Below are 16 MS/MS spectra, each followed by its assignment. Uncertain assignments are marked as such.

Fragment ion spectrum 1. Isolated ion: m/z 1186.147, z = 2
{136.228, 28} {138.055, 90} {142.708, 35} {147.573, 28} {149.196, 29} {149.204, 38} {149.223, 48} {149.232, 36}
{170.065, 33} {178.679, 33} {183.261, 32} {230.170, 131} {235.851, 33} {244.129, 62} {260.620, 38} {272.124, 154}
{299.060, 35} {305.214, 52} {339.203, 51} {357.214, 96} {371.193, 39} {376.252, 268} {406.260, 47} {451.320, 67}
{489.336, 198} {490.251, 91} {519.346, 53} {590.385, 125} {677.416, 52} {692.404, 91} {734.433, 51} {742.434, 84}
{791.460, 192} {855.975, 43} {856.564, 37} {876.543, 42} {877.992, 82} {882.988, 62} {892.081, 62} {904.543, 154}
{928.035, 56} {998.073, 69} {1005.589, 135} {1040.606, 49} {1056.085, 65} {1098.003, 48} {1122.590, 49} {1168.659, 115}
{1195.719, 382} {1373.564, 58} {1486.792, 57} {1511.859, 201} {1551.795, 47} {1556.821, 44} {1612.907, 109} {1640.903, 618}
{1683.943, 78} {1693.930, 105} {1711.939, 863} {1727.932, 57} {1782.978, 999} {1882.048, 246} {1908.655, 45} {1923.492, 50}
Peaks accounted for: 490.251 -> y5, 406.260 -> b1, 519.346 -> b2, 1195.719 -> b5, 1511.859 -> b8, 1640.903 -> b9, 1711.939 -> b10, 1782.978 -> b11, 1882.048 -> b12, 998.073 -> b13++, 244.129 -> y3-H2O, 1693.930 -> b10-H2O, 882.988 -> b11-H2O++, 1612.907 -> a9, 1683.943 -> a10, 272.124 -> int(EAA), 371.193 -> int(EAAV), 305.214 -> intact tag
Possible sequences:
  [TMTpro]-TLK[TMTpro]EDSTQEAAVLN[Deamidated]GVS | 0.90
Calculated mass: 2370.2775 Da | Bonds covered: 9 of 16

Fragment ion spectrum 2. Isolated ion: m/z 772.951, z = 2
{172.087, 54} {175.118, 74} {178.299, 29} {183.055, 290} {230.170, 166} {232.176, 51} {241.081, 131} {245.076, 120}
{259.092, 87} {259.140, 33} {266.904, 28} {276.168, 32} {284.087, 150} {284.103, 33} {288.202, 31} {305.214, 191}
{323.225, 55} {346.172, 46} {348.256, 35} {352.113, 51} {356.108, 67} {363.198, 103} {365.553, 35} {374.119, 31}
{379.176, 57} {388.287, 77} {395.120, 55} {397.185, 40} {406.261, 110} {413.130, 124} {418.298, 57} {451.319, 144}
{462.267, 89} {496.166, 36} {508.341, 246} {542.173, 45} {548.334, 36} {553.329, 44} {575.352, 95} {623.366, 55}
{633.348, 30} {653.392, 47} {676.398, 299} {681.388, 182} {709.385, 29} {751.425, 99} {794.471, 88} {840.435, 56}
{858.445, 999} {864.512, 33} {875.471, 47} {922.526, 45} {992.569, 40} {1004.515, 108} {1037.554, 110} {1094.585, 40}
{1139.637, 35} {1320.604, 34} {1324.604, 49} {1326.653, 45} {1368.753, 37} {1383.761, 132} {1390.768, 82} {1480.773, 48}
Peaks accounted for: 451.319 -> y1, 508.341 -> y2, 623.366 -> y3, 751.425 -> y4, 864.512 -> y5, 992.569 -> y6, 1139.637 -> y7, 406.261 -> b1, 553.329 -> b2, 681.388 -> b3, 794.471 -> b4, 922.526 -> b5, 1037.554 -> b6, 1094.585 -> b7, 653.392 -> a3, 305.214 -> intact tag
Possible sequences:
  [TMTpro]-TFQIQDGK[TMTpro] | 0.99
Calculated mass: 1543.8855 Da | Bonds covered: 7 of 7 | Termini: one end was not made by the enzyme

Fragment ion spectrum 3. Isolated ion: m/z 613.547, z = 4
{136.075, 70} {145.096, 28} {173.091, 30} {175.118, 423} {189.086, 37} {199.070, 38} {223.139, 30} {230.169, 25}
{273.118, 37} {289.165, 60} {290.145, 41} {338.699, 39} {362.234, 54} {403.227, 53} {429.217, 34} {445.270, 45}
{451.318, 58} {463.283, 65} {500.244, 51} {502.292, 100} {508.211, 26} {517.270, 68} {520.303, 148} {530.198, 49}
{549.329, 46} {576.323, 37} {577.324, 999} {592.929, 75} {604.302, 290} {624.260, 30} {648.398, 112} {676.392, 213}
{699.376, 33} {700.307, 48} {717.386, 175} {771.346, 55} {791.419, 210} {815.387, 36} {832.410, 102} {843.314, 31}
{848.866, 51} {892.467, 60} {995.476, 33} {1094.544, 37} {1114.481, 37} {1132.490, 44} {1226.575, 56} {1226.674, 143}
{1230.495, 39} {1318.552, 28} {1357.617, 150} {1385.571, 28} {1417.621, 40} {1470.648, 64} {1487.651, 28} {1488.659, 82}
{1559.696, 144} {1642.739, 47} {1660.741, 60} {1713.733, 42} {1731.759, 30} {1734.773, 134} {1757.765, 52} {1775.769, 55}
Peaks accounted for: 175.118 -> y1, 290.145 -> y2, 403.227 -> y3, 517.270 -> y4, 604.302 -> y5, 717.386 -> y6, 832.410 -> y7, 995.476 -> y8, 1094.544 -> y9, 624.260 -> y10++, 1318.552 -> y11, 1417.621 -> y12, 1488.659 -> y13, 1559.696 -> y14, 1660.741 -> y15, 1775.769 -> y16, 362.234 -> b1, 463.283 -> b2, 520.303 -> b3, 577.324 -> b4, 676.392 -> b5, 791.419 -> b6, 892.467 -> b7, 1357.617 -> b12, 1734.773 -> b15, 273.118 -> y2-NH3, 500.244 -> y4-NH3, 699.376 -> y6-H2O, 815.387 -> y7-NH3, 1230.495 -> y10-NH3, 700.307 -> y12-H2O++, 1470.648 -> y13-H2O, 771.346 -> y14-H2O++, 1642.739 -> y15-H2O, 1757.765 -> y16-H2O, 445.270 -> b2-H2O, 502.292 -> b3-H2O, 549.329 -> a4, 648.398 -> a5, 145.096 -> int(TA-CO), 173.091 -> int(TA), 136.075 -> Y immonium
Possible sequences:
  [TMTpro]-GTGGVDTAAVADVYDISNIDR with a calcium ion in place of two protons (+37.947 Da) (unlocalised) | 0.90

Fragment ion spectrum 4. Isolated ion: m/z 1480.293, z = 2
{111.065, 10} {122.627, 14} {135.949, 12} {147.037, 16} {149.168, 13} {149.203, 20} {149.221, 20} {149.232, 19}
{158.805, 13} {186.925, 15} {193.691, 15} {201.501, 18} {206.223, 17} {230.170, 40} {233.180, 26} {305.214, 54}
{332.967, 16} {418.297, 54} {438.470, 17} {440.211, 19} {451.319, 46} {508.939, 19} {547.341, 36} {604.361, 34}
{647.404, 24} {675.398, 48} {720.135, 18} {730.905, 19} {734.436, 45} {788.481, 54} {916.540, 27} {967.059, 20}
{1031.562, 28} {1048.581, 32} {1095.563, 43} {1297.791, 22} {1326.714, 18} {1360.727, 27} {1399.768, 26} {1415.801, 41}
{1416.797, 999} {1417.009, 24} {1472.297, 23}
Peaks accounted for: 451.319 -> y1, 734.436 -> y4, 418.297 -> b1, 547.341 -> b2, 604.361 -> b3, 675.398 -> b4, 788.481 -> b5, 916.540 -> b7, 1031.562 -> b8, 647.404 -> a4, 305.214 -> intact tag
Possible sequences:
  [TMTpro]-LEGALGADTTEDGEEK[TMTpro]GPEK[TMTpro] picked at isotope +1 | 0.90
Calculated mass: 2957.5651 Da | Bonds covered: 9 of 19

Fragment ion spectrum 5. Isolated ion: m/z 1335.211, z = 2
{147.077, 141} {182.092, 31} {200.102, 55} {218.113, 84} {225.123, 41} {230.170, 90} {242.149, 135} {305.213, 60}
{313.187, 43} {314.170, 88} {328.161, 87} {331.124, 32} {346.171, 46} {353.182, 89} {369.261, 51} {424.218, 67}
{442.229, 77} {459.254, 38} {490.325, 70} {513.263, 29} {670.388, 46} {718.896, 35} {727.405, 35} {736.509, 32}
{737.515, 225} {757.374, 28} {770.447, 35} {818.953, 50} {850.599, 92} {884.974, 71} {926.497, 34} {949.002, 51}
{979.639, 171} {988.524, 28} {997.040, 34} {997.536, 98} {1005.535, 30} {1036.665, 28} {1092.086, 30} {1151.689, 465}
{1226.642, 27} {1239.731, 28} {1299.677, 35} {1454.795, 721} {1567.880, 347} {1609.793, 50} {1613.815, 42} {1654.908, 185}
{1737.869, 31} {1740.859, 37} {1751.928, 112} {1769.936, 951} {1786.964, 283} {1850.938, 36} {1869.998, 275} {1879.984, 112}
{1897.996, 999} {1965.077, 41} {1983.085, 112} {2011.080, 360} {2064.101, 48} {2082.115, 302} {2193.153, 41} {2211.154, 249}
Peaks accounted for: 147.077 -> y1, 218.113 -> y2, 346.171 -> y3, 459.254 -> y4, 737.515 -> b1, 850.599 -> b2, 979.639 -> b3, 1036.665 -> b4, 1151.689 -> b5, 1454.795 -> b8, 1567.880 -> b9, 1654.908 -> b10, 1769.936 -> b11, 1897.996 -> b12, 2011.080 -> b13, 2082.115 -> b14, 2211.154 -> b15, 200.102 -> y2-H2O, 328.161 -> y3-H2O, 442.229 -> y4-NH3, 818.953 -> b10-H2O++, 1751.928 -> b11-H2O, 1879.984 -> b12-H2O, 997.040 -> b13-H2O++, 997.536 -> b13-NH3++, 2064.101 -> b14-H2O, 2193.153 -> b15-H2O, 1869.998 -> a12, 1983.085 -> a13, 242.149 -> int(QI), 313.187 -> int(QIA), 314.170 -> int(IAE), 331.124 -> int(SDQ), 305.213 -> intact tag
Possible sequences:
  [TMTpro]-K[TMTpro]LEGDSTDLSDQIAELQAQ | 0.99
Calculated mass: 2668.4052 Da | Bonds covered: 16 of 18 | Termini: one end was not made by the enzyme

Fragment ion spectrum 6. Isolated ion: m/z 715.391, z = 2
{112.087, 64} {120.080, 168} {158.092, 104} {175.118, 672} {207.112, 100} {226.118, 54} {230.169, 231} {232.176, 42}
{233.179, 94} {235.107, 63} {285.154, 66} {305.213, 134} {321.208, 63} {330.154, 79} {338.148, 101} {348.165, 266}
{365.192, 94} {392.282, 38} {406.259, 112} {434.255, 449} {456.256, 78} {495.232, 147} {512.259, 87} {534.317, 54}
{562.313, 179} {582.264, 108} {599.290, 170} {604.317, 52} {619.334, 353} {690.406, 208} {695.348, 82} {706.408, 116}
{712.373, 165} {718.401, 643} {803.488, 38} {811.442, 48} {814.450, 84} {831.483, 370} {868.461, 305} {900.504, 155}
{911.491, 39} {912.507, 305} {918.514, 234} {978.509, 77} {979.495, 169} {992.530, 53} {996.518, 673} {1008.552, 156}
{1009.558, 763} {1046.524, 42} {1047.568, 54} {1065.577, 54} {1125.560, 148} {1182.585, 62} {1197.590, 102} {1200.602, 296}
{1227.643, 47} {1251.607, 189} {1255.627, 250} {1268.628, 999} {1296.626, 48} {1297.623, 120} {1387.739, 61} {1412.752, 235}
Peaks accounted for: 175.118 -> y1, 365.192 -> y2, 512.259 -> y3, 599.290 -> y4, 712.373 -> y5, 811.442 -> y6, 868.461 -> y7, 996.518 -> y8, 434.255 -> b1, 562.313 -> b2, 619.334 -> b3, 718.401 -> b4, 831.483 -> b5, 918.514 -> b6, 1065.577 -> b7, 158.092 -> y1-NH3, 348.165 -> y2-NH3, 495.232 -> y3-NH3, 582.264 -> y4-NH3, 695.348 -> y5-NH3, 978.509 -> y8-H2O, 979.495 -> y8-NH3, 814.450 -> b5-NH3, 900.504 -> b6-H2O, 1047.568 -> b7-H2O, 406.259 -> a1, 534.317 -> a2, 690.406 -> a4, 803.488 -> a5, 207.112 -> int(SF-CO), 235.107 -> int(SF), 285.154 -> int(QGV), 338.148 -> int(FW[Trp->Kynurenin]), 112.087 -> R-NH3 immonium, 120.080 -> F immonium, 305.213 -> intact tag
Possible sequences:
  [TMTpro]-EQGVLSFW[Trp->Kynurenin]R | 0.90
Calculated mass: 1428.7686 Da | Bonds covered: 8 of 8

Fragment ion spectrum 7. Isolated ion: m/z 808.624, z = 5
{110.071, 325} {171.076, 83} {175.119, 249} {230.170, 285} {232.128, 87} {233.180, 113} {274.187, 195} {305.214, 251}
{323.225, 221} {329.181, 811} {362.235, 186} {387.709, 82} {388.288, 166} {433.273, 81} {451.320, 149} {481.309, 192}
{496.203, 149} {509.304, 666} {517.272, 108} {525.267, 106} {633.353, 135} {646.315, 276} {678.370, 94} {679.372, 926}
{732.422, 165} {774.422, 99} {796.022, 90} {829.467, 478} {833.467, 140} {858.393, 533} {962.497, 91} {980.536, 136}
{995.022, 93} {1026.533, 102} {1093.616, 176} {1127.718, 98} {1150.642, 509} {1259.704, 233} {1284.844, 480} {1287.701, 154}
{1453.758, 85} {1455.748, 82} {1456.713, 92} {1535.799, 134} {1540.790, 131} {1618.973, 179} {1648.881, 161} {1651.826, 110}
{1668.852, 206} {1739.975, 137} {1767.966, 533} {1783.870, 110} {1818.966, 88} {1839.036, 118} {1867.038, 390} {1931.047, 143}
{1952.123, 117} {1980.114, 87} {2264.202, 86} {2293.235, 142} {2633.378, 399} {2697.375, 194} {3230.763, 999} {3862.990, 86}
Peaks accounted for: 175.119 -> y1, 274.187 -> y2, 517.272 -> y4, 646.315 -> y5, 858.393 -> y7, 1453.758 -> y9, 1540.790 -> y10, 1668.852 -> y11, 1783.870 -> y12, 305.214 -> intact tag
Possible sequences:
  [+304.2071]-K[+304.2071]K[+304.2071]NGNYC[+47.9847]VLQM[+15.9949]DQSYK[+304.2071]PDENEVR | 0.35

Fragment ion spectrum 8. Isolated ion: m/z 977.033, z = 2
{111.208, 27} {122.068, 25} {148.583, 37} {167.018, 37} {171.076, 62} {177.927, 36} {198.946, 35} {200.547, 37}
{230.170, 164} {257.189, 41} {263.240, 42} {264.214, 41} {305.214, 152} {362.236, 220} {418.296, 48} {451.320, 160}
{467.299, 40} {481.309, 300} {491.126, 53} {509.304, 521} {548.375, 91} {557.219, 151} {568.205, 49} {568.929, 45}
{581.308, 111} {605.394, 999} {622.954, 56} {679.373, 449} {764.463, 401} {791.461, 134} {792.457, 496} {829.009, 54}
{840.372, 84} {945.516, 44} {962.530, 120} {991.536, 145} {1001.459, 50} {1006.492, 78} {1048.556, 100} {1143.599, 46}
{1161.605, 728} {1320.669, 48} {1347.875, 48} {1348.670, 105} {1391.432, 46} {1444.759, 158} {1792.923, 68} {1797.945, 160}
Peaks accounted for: 451.320 -> y1, 605.394 -> y3, 791.461 -> y5, 991.536 -> y7, 1048.556 -> y8, 1161.605 -> y9, 581.308 -> y9++, 1444.759 -> y12, 362.236 -> b1, 509.304 -> b2, 679.373 -> b4, 792.457 -> b5, 962.530 -> b7, 1348.670 -> b11, 1143.599 -> y9-H2O, 481.309 -> a2, 764.463 -> a5, 1320.669 -> a11, 171.076 -> int(P[Oxidation]G), 557.219 -> int(P[Oxidation]GP[Oxidation]SGE), 305.214 -> intact tag
Possible sequences:
  [TMTpro]-GFP[Oxidation]GLP[Oxidation]GP[Oxidation]SGEPGK[TMTpro] | 0.75

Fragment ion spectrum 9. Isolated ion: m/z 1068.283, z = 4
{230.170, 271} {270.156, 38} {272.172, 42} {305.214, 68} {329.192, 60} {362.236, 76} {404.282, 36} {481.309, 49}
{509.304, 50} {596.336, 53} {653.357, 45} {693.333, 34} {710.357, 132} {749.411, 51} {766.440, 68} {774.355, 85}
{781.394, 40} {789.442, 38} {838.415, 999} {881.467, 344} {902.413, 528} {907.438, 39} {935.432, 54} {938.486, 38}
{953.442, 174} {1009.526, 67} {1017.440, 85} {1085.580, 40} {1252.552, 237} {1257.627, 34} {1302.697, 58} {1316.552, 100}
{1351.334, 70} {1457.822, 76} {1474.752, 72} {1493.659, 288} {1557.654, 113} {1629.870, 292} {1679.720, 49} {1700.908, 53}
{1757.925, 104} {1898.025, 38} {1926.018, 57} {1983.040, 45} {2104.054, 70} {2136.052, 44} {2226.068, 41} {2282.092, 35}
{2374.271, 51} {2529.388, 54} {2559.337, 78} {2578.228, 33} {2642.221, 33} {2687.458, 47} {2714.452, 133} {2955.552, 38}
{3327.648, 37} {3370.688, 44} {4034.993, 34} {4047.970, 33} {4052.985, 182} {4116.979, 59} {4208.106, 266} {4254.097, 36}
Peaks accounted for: nothing assigned
Possible sequences: none found

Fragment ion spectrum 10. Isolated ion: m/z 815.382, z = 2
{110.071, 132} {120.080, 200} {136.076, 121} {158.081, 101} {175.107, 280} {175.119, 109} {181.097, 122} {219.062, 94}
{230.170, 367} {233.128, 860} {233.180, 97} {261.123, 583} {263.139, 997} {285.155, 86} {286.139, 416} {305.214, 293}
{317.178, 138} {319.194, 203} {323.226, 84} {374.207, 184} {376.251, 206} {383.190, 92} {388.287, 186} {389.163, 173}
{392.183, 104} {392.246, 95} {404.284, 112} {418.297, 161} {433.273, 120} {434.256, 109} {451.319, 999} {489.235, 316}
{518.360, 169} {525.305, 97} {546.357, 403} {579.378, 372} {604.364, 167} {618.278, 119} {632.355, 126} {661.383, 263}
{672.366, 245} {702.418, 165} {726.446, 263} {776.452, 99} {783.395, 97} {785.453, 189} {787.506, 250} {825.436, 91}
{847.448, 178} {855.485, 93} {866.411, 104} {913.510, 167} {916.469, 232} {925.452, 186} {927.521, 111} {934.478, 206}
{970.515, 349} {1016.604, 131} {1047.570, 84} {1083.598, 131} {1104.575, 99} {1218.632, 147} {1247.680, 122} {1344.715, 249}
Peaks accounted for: 263.139 -> y2, 376.251 -> b1, 433.273 -> b2, 546.357 -> b3, 661.383 -> b4, 847.448 -> b6, 934.478 -> b7, 1047.570 -> b8, 1104.575 -> b9, 1218.632 -> b10, 916.469 -> b7-H2O, 518.360 -> a3, 285.155 -> int(IGN), 286.139 -> int(GID), 120.080 -> F immonium, 305.214 -> intact tag
Possible sequences:
  [+304.2071]-AGIDGESIGNC[+45.9877]PF | 0.90

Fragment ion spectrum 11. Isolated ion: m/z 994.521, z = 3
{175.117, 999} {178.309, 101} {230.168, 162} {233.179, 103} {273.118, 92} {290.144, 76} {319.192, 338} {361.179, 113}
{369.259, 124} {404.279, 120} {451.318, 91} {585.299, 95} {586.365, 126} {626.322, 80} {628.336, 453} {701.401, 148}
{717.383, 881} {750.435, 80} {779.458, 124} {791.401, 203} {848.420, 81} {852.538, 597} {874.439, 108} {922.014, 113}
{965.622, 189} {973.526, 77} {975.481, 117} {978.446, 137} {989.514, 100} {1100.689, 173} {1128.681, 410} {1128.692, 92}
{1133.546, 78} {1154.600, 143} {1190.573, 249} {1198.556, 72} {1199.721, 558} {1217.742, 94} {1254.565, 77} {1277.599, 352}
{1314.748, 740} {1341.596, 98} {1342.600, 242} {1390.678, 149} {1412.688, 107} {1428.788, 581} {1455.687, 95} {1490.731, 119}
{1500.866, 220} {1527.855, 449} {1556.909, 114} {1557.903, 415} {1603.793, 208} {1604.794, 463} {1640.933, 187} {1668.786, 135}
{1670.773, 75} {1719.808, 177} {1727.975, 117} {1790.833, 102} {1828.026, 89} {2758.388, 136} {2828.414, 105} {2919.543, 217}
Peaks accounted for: 175.117 -> y1, 290.144 -> y2, 361.179 -> y3, 628.336 -> y6, 791.401 -> y7, 1254.565 -> y12, 1341.596 -> y13, 369.259 -> b1++, 852.538 -> b2, 965.622 -> b3, 1128.692 -> b4, 1199.721 -> b5, 1314.748 -> b6, 1428.788 -> b7, 1527.855 -> b8, 1640.933 -> b9, 1727.975 -> b10, 273.118 -> y2-NH3, 874.439 -> y8-CH4SO, 975.481 -> y9-CH4SO, 1133.546 -> y11-CH4SO, 1190.573 -> y12-CH4SO, 1277.599 -> y13-CH4SO, 1390.678 -> y14-CH4SO, 1603.793 -> y16-CH4SO, 1100.689 -> a4
Possible sequences:
  [TMTpro]-K[TMTpro]DLYAN[Deamidated]NVLSGGTTM[Oxidation]YPGIADR | 0.55
  [TMTpro]-K[TMTpro]DLYANN[Deamidated]VLSGGTTM[Oxidation]YPGIADR | 0.40
The doubt is over which residue is modified.

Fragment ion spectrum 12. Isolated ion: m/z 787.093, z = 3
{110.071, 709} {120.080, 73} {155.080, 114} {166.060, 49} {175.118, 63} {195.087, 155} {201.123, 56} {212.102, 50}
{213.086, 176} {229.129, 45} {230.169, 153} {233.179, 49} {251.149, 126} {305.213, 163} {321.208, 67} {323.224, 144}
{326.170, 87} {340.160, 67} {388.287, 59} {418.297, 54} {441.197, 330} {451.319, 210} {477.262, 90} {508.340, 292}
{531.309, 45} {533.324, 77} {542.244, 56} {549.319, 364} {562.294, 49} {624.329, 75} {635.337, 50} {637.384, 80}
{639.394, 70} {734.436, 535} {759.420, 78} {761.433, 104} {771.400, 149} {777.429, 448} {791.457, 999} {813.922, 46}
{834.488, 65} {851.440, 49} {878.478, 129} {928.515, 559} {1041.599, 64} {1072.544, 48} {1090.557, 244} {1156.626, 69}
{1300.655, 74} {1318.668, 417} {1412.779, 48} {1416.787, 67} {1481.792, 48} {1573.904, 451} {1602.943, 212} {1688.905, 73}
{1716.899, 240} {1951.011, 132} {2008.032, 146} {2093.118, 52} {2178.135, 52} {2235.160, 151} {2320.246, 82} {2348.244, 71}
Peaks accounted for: nothing assigned
Possible sequences: no peptide assigned

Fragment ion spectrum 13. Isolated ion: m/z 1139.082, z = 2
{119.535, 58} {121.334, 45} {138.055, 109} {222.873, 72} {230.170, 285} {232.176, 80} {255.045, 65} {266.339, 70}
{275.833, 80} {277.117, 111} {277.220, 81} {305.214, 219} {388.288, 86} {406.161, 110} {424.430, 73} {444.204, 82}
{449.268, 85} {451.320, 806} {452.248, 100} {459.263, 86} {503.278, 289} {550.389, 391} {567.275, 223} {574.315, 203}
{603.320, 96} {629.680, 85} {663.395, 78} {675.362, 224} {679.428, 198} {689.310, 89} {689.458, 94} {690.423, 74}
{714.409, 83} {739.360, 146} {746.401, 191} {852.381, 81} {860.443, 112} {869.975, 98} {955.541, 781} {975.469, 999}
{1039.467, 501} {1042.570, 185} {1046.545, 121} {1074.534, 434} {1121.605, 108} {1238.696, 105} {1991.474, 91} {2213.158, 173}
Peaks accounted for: 451.320 -> y1, 550.389 -> y2, 679.428 -> y3, 955.541 -> y5, 1042.570 -> y6, 1238.696 -> y8, 452.248 -> b1, 567.275 -> b2, 739.360 -> b4, 1039.467 -> b7, 1121.605 -> y7-H2O, 503.278 -> b2-CH4SO, 574.315 -> b3-CH4SO, 675.362 -> b4-CH4SO, 746.401 -> b5-CH4SO, 860.443 -> b6-CH4SO, 975.469 -> b7-CH4SO, 1074.534 -> b8-CH4SO, 406.161 -> int(P[Oxidation]YE), 689.310 -> int(PSP[Oxidation]YEV), 305.214 -> intact tag
Possible sequences:
  [TMTpro]-M[Oxidation]DATANDVPSP[Oxidation]YEVK[TMTpro] | 0.75

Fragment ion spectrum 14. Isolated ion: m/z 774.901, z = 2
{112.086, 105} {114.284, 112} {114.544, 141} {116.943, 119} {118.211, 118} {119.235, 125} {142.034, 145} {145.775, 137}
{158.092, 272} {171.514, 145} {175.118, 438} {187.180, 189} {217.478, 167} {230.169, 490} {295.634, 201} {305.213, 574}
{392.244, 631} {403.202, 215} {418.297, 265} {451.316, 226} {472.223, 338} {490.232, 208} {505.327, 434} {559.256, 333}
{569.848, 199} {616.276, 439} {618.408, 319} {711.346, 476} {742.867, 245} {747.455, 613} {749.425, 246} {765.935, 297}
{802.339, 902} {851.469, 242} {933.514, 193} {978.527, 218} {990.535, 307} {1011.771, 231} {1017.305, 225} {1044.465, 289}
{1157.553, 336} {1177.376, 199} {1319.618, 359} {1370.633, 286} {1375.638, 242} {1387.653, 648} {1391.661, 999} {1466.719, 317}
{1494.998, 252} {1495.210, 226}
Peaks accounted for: 175.118 -> y1, 403.202 -> y5, 472.223 -> y6, 559.256 -> y7, 616.276 -> y8, 802.339 -> y10, 1044.465 -> y12, 1157.553 -> y13, 392.244 -> b1, 505.327 -> b2, 618.408 -> b3, 747.455 -> b4, 933.514 -> b6, 990.535 -> b7, 158.092 -> y1-NH3, 112.086 -> R-NH3 immonium, 305.213 -> intact tag
Possible sequences:
  [TMTpro]-SLLEGEGSS[Dehydrated]GGGGR | 0.50
  [TMTpro]-SLLEGEGS[Dehydrated]SGGGGR | 0.40
The doubt is over which residue is modified.

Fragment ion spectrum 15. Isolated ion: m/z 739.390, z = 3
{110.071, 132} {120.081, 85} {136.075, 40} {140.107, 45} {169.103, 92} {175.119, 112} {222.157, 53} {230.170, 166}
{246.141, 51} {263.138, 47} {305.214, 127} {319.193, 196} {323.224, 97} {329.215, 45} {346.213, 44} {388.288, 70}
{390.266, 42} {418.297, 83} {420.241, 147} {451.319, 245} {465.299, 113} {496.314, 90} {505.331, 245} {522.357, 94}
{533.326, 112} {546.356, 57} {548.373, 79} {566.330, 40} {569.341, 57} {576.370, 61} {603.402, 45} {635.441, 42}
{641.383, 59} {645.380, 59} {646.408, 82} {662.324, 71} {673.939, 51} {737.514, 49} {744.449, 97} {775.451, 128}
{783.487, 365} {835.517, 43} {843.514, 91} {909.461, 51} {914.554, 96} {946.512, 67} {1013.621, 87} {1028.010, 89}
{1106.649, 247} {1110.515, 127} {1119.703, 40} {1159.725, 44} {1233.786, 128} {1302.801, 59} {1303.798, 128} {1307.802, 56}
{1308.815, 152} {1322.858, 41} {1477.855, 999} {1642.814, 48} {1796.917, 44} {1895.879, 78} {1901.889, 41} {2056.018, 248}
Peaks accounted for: 451.319 -> y1, 522.357 -> y2, 635.441 -> y3, 835.517 -> y5, 496.314 -> y6++, 1106.649 -> y7, 1796.917 -> y13, 420.241 -> b1, 533.326 -> b2, 646.408 -> b3, 775.451 -> b4, 1110.515 -> b7, 505.331 -> a2, 305.214 -> intact tag
Possible sequences:
  [+304.2071]-DLLEC[+45.9877]ADDRAELAK[+304.2071] | 0.90

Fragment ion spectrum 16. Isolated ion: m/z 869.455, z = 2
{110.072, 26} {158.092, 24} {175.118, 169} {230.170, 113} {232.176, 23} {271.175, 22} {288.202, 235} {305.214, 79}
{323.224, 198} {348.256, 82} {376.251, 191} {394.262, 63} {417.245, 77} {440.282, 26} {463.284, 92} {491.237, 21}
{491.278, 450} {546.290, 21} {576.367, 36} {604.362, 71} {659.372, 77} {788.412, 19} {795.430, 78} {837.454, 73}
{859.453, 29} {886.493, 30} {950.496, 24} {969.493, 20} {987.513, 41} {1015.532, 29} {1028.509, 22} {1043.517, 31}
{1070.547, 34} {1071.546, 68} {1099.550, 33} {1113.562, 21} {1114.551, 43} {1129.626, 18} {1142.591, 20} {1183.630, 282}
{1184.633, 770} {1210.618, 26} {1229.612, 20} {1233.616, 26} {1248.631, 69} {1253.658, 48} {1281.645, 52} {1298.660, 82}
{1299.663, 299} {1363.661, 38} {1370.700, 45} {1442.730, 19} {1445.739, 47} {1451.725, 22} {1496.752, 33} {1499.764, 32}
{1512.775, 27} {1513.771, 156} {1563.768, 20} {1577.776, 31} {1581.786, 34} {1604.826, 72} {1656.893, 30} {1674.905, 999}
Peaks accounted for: 175.118 -> y1, 288.202 -> y2, 417.245 -> y3, 546.290 -> y4, 659.372 -> y5, 788.412 -> y6, 859.453 -> y7, 987.513 -> y8, 376.251 -> b1, 491.278 -> b2, 604.362 -> b3, 950.496 -> b6, 158.092 -> y1-NH3, 271.175 -> y2-NH3, 969.493 -> y8-H2O, 1070.547 -> y9-CH4SO, 1183.630 -> y10-CH4SO, 1229.612 -> y10-H2O, 1298.660 -> y11-CH4SO, 886.493 -> b6-CH4SO, 1015.532 -> b7-CH4SO, 348.256 -> a1, 463.284 -> a2, 576.367 -> a3, 837.454 -> parent-CH4SO++, 305.214 -> intact tag
Possible sequences:
  [TMTpro]-AN[Deamidated]LM[Oxidation]QAEIEELR | 0.99
Calculated mass: 1736.8939 Da | Bonds covered: 11 of 11

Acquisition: In terms of species, the sample is from Mus musculus. The sample was digested using trypsin. Data acquired on Orbitrap Fusion Lumos.